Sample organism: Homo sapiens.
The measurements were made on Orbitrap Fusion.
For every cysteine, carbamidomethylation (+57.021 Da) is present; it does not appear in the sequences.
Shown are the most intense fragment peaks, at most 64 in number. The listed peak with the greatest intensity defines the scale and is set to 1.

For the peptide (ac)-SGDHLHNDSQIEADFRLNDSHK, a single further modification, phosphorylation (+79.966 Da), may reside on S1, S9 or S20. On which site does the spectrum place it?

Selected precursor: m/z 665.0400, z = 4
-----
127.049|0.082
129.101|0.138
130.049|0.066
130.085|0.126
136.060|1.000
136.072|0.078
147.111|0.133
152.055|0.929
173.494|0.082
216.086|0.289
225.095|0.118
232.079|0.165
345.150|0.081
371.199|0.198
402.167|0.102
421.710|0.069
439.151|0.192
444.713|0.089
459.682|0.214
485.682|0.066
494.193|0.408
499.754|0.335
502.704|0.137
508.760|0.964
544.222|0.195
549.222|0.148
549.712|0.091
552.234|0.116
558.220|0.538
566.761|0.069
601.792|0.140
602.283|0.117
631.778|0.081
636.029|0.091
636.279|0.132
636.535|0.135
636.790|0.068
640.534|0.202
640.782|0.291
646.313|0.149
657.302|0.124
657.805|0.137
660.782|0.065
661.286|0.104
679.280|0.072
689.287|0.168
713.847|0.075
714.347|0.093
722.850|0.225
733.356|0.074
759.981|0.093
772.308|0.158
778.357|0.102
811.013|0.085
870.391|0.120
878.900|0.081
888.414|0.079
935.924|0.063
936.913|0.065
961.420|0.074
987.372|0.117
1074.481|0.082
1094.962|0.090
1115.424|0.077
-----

It is on S9, making the peptide (ac)-SGDHLHNDS(ph)QIEADFRLNDSHK. There is a fit between b4 at 439.151, b8(2+) at 459.682 and b6 at 689.287 and S9, and none between b4 at 439.151, b8(2+) at 459.682 and b6 at 689.287 and S1. Placement on S9 fits y3 at 371.199, y8(2+) at 508.760 and y12(2+) at 722.850; placement on S20 does not.

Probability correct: 99%
Assignments: 147.111 is y1 +K | 371.199 is y3 +SH | 508.760 is y8(2+) | 601.792 is y10(2+) +AD | 722.850 is y12(2+) +IE | 130.049 is b1 +(ac)-S | 439.151 is b4 +GDH | 552.234 is b5 +L | 689.287 is b6 +H | 345.150 is b6(2+) | 402.167 is b7(2+) +N | 459.682 is b8(2+) +D | 129.101 is y1-H2O | 130.085 is y1-NH3 | 499.754 is y8-H2O(2+) | 657.302 is y11-H2O(2+) | 657.805 is y11-NH3(2+) | 713.847 is y12-H2O(2+) | 714.347 is y12-NH3(2+) | 878.900 is y15-H3PO4(2+) | 935.924 is y16-H3PO4(2+) | 987.372 is b9-H3PO4 | 494.193 is b9-H3PO4(2+) | 1115.424 is b10-H3PO4 | 558.220 is b10-H3PO4(2+) | 679.280 is b12-H3PO4(2+) | 772.308 is b14-H3PO4(2+) | 1094.962 is b19-H3PO4(2+) | 640.534 is parent-H3PO4(4+) | 660.782 is parent-NH3(4+) | 225.095 is int(SH) | 640.782 is parent-H3PO4(4+) 13C